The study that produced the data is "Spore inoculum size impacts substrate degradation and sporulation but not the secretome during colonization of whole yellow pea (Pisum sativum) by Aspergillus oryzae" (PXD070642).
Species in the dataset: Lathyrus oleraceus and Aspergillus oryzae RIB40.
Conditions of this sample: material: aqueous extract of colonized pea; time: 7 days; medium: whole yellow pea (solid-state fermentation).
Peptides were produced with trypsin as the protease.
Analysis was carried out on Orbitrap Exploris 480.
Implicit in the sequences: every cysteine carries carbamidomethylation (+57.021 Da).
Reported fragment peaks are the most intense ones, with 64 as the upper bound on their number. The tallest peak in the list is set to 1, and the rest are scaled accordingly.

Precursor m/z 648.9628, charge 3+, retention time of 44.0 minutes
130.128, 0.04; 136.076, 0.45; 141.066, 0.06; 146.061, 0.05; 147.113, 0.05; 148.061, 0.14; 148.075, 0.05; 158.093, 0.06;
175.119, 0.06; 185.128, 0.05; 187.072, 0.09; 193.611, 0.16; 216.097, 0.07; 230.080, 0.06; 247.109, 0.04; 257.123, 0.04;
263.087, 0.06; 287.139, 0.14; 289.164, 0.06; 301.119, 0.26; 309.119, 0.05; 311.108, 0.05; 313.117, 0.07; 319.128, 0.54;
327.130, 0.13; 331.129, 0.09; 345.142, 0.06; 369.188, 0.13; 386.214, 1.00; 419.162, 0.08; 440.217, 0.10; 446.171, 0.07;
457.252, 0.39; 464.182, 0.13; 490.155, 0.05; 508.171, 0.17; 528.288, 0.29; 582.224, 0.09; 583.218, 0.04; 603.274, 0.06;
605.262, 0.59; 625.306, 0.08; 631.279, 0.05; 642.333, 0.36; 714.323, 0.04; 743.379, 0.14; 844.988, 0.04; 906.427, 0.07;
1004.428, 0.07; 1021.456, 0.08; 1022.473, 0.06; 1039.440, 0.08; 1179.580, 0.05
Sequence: ADGTIYM(ox)GVDYTNAAPGGR - very high, 99%
Theoretical neutral mass: 1943.8683 Da; Share of listed intensity explained: 54%; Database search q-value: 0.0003; Taxon: Aspergillus oryzae; Observed mass: 1943.867 Da; Order taken from the database: A1-D2, G3-T4, I5-D10
Fragment ions: 136.076 (Y immonium); 158.093 (y1-NH3+); 175.119 (y1+); 187.072 (b2+); 193.611 (y4++); 216.097 (a3+); 257.123 (NAA internal); 289.164 (y3+); 311.108 (YM(ox) internal); 327.130 (b4-H2O+); 345.142 (b4+); 369.188 (y4-NH3+); 386.214 (y4+); 419.162 (M(ox)GVD internal); 440.217 (b5-H2O+); 457.252 (y5+); 528.288 (y6+); 603.274 (b6-H2O+); 625.306 (y7-NH3+); 642.333 (y7+); 743.379 (y8+); 1039.440 (b10+)